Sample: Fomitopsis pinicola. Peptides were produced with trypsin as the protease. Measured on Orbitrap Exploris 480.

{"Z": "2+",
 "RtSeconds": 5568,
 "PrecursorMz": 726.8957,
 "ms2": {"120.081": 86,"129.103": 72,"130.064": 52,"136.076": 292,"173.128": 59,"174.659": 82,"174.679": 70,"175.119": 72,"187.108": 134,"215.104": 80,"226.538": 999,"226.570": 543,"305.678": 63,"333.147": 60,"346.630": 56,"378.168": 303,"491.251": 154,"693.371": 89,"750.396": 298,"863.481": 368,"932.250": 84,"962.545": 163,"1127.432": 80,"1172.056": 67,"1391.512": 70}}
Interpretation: DVYLVIGGSGFLGR
P(correct): 0.99
Modifications: none | Calculated monoisotopic mass: 1451.7773 Da | Precursor mass error: -0.3 ppm | Share of listed intensity explained: 46% | Order not shown by the fragments: D1-V2, G8-G13
Peaks accounted for:
175.119: y1
693.371: y7
750.396: y8
863.481: y9
962.545: y10
215.104: b2
378.168: b3
491.251: b4
187.108: a2
120.081: immonium F
136.076: immonium Y